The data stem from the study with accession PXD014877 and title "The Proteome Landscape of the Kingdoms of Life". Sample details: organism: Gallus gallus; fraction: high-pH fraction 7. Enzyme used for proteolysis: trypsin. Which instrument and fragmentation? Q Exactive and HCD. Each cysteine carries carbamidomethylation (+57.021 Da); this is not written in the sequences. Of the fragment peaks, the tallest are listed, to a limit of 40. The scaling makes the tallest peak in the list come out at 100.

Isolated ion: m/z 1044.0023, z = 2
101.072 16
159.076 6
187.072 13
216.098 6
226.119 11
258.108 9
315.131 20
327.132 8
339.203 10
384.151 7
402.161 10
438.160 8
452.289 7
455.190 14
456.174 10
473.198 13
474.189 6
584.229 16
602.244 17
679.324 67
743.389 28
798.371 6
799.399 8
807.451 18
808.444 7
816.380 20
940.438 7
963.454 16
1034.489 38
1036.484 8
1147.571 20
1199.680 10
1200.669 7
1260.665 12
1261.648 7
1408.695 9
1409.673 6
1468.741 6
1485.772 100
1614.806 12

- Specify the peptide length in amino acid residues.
  The peptide has 18 residues.

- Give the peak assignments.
  101.072 immonium Q; 159.076 a(2); 187.072 b(2); 216.098 int(QS); 226.119 int(PQ); 258.108 int(EQ); 315.131 b(3); 339.203 int(PQL); 384.151 b(4)-H2O; 402.161 b(4); 452.289 int(PQLI); 455.190 b(5)-H2O; 456.174 b(5)-NH3; 473.198 b(5); 584.229 b(6)-H2O; 602.244 b(6); 679.324 y(5); 743.389 y(12)^2; 799.399 y(13)-NH3^2; 816.380 y(6); 940.438 b(9); 963.454 y(7); 1034.489 y(8); 1036.484 b(10)-NH3; 1147.571 y(9); 1260.665 y(10); 1408.695 b(13); 1468.741 y(12)-NH3; 1485.772 y(12); 1614.806 y(13)

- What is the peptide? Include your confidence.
  GEQSAEPQLIAFHPCFQK
Certainty: confident, 99%

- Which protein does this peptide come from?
  Aladin WD repeat nucleoporin (AAAS, A0A8V1A1E1, Gallus gallus), residues 496 to 513.

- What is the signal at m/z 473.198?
  The peak at m/z 473.198 is assigned to b(5), which represents the first 5 residues (GEQSA), charge 1+.